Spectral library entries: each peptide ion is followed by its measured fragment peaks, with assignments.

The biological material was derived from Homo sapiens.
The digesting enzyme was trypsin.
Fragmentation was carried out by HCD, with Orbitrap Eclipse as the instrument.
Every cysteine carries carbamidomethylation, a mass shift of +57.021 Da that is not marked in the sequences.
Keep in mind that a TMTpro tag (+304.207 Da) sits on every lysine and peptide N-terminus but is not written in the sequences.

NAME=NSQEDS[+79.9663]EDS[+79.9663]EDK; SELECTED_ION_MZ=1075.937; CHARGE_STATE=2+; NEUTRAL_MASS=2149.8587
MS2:
[148.818,53]
[148.823,58]
[148.828,59]
[148.832,135]
[148.838,133]
[148.843,61]
[148.847,58]
[148.852,53]
[181.614,259]
[230.169,274]
[232.176,65]
[233.179,105]
[305.213,475] (cleaved tag)
[388.287,328]
[391.262,116] (a1)
[419.256,437] (b1)
[451.319,732] (y1)
[478.293,93] (a2)
[488.277,51] (b2-H2O)
[506.288,223] (b2)
[523.314,59]
[566.346,235] (y2)
[606.352,116] (a3)
[616.334,47] (b3-H2O)
[634.347,273] (b3)
[695.387,143] (y3)
[735.394,66] (a4)
[763.389,315] (b4)
[764.409,231] (y4-H3PO4)
[782.420,99]
[860.404,74] (b5-H2O)
[862.393,60] (y4)
[878.415,456] (b5)
[879.435,174] (y5-H3PO4)
[947.437,170] (b6-H3PO4)
[963.961,48]
[965.448,54]
[968.953,137]
[977.958,999]
[986.963,429]
[995.970,93]
[1008.478,81] (y6-H3PO4)
[1026.944,158] (p-H3PO4++)
[1035.954,55]
[1094.490,50]
[1095.508,92]
[1173.492,57]
[1175.483,83] (y7-H3PO4)
[1191.505,230] (b8-H3PO4)
[1209.516,54]
[1210.534,54]
[1260.528,48]
[1303.559,51]
[1321.569,108]
[1389.572,67]
[1504.597,146]
[1522.606,129]
[1536.661,56]
[1776.754,50]
[1793.768,76]
[1794.766,106]
[1797.778,51]
[1798.789,78]
[1799.789,112]
END
Probability: 99%

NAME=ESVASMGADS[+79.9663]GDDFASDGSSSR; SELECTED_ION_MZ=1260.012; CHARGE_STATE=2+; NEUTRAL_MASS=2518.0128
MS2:
[113.093,30]
[113.100,35]
[119.470,39]
[142.178,30]
[151.202,31]
[158.092,44] (y1-NH3)
[161.114,44]
[172.033,33]
[175.118,100] (y1)
[181.611,107]
[181.617,305]
[212.383,29]
[230.169,76]
[245.124,43] (y2-NH3)
[262.150,36] (y2)
[305.213,51] (cleaved tag)
[332.156,60] (y3-NH3)
[349.182,30] (y3)
[357.103,32]
[406.261,88] (a1)
[434.256,298] (b1)
[472.129,43]
[475.225,103] (y5-H2O)
[476.209,44] (y5-NH3)
[493.235,999] (y5)
[493.293,43] (a2)
[503.277,40] (b2-H2O)
[521.288,256] (b2)
[573.225,51]
[591.235,37] (y6-NH3)
[592.362,125] (a3)
[602.346,56] (b3-H2O)
[608.261,65] (y6)
[620.356,262] (b3)
[663.398,40] (a4)
[691.393,213] (b4)
[695.292,70] (y7)
[750.431,40] (a5)
[760.416,58] (b5-H2O)
[766.330,77] (y8)
[778.424,173] (b5)
[881.469,39] (a6)
[891.452,54] (b6-H2O)
[895.388,78] (y9-H2O)
[909.465,38] (b6)
[913.397,462] (y9)
[966.486,86] (b7)
[993.388,51]
[1010.411,47] (y10-H2O)
[1028.424,269] (y10)
[1037.523,36] (b8)
[1108.417,42]
[1152.551,59] (b9)
[1200.470,118] (y12)
[1202.012,53]
[1211.021,247] (p-H3PO4++)
[1220.027,74]
[1269.493,148] (y13-H3PO4)
[1287.502,40]
[1384.517,39] (y14-H3PO4)
[1512.576,75] (y16-H3PO4)
[1643.624,35] (y17-H3PO4)
[1730.647,45] (y18-H3PO4)
[1801.685,39] (y19-H3PO4)
END
Probability: 99%

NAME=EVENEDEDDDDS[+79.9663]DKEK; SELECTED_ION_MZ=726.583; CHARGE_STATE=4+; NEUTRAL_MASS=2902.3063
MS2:
[181.060,78]
[181.615,108]
[185.055,88]
[199.071,77]
[209.055,52]
[216.097,44] (int. EN-CO)
[217.081,76] (int. ED-CO)
[226.082,205] (int. EN-H2O)
[227.066,176] (int. ED-H2O)
[230.170,129]
[231.060,51] (int. DD)
[233.179,62]
[244.092,134] (int. EN)
[245.076,194] (int. ED)
[305.214,264] (cleaved tag)
[310.103,54]
[338.097,69]
[342.092,88] (int. DED-H2O)
[359.119,45] (int. NED)
[360.103,47] (int. DED)
[388.287,251]
[389.108,49]
[406.261,102] (a1)
[407.119,53]
[434.256,999] (b1)
[435.113,53]
[451.319,403] (y1)
[453.124,45]
[453.230,72]
[505.330,172] (a2)
[506.835,345] (y3++)
[515.314,147] (b2-H2O)
[532.323,49]
[533.325,921] (b2)
[562.351,94] (y2-H2O)
[564.348,165] (y4++)
[580.362,292] (y2)
[598.859,198] (y5-H3PO4++)
[607.865,44]
[634.372,136] (a3)
[644.356,57] (b3-H2O)
[647.848,75] (y5++)
[656.372,356] (y6-H3PO4++)
[661.365,53]
[662.367,946] (b3)
[713.886,247] (y7-H3PO4++)
[748.413,68] (a4)
[758.399,54] (b4-H2O)
[759.383,55] (b4-NH3)
[762.393,56]
[762.878,56] (y7++)
[771.399,255] (y8-H3PO4++)
[776.409,454] (b4)
[819.908,84]
[820.393,65] (y8++)
[828.913,247] (y9-H3PO4++)
[877.456,50] (a5)
[877.900,88] (y9++)
[884.428,97]
[893.433,114] (y10-H3PO4++)
[905.451,155] (b5)
[950.946,150] (y11-H3PO4++)
[1003.452,98] (b6-NH3)
[1020.477,179] (b6)
END
Probability: 99%

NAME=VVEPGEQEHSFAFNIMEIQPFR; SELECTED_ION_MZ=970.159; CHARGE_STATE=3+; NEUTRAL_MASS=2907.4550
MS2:
[110.071,416] (imm(H))
[120.080,120] (imm(F))
[138.054,171]
[155.081,63] (int. PG)
[175.118,130] (y1)
[181.615,339]
[204.086,104]
[217.132,111] (int. PF-CO)
[225.097,108] (int. HS)
[230.169,112]
[240.097,64] (int. EQ-H2O)
[245.127,94] (int. PF)
[258.107,78] (int. EQ)
[267.108,86] (int. EH)
[284.123,148] (int. EPG)
[301.150,68]
[305.213,162] (cleaved tag)
[376.286,142] (a1)
[402.212,214] (y3-NH3)
[404.282,460] (b1)
[412.181,173] (int. PGEQ)
[419.238,214] (y3)
[451.319,208]
[452.298,112]
[503.350,352] (b2)
[541.223,102] (int. PGEQE)
[547.297,101] (y4)
[565.345,113]
[604.398,95] (a3)
[631.390,65]
[632.392,999] (b3)
[641.340,105]
[655.338,254] (b9++)
[660.381,272] (y5)
[678.282,62] (int. PGEQEH)
[678.392,83]
[679.428,87]
[684.855,98]
[689.848,184] (b10-H2O++)
[698.853,197] (b10++)
[713.912,78]
[755.429,67]
[763.383,99] (b11-H2O++)
[764.435,84]
[772.387,83] (b11++)
[786.467,95] (b5)
[789.423,105] (y6)
[807.906,119] (b12++)
[862.495,85]
[915.508,249] (b6)
[920.463,249] (y7)
[923.550,267]
[938.462,92] (b14++)
[1033.546,147] (y8)
[1043.565,149] (b7)
[1139.036,76] (y19++)
[1144.613,66] (a8)
[1147.589,336] (y9)
[1172.609,318] (b8)
[1294.658,384] (y10)
[1365.694,410] (y11)
[1512.763,372] (y12)
[1599.794,425] (y13)
[1736.852,95] (y14)
END
Probability: 99%

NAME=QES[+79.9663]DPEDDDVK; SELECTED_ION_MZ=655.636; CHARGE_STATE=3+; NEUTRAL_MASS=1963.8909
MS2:
[116.070,25]
[181.615,55]
[185.055,39]
[187.107,33]
[199.107,103] (int. PE-CO)
[203.065,37] (int. DD-CO)
[224.102,22]
[227.102,195] (int. PE)
[230.169,83]
[231.060,74] (int. DD)
[233.179,30]
[296.087,43]
[305.213,101] (cleaved tag)
[314.097,17]
[322.240,26]
[324.118,35] (int. DPE-H2O)
[328.687,16]
[333.163,21]
[337.692,50]
[342.128,174] (int. DPE)
[342.169,39]
[346.087,52] (int. DDD)
[350.682,50]
[351.173,24]
[356.166,17]
[359.687,36]
[364.679,27]
[365.171,49]
[373.684,182]
[388.287,31]
[405.277,46] (a1)
[422.211,96]
[433.272,311] (b1)
[439.144,43]
[451.319,999] (y1)
[457.155,83] (int. DPED)
[477.727,18]
[487.234,18]
[534.319,18] (a2)
[550.387,236] (y2)
[554.171,69]
[562.314,66] (b2)
[572.181,98] (int. PEDDD)
[579.340,28]
[631.335,51] (b3-H3PO4)
[648.361,18]
[665.413,101] (y3)
[674.377,32]
[700.356,22]
[728.351,94]
[730.339,23]
[745.359,18]
[746.361,868] (b4-H3PO4)
[764.372,44]
[780.440,71] (y4)
[844.337,83] (b4)
[877.454,21] (y5-H2O)
[895.465,56] (y5)
[896.469,59] (y5 iso1)
[945.463,17]
[972.455,38] (b6-H3PO4)
[1007.500,19]
[1317.531,19] (b9-H3PO4)
[1318.535,43]
END
Probability: 99%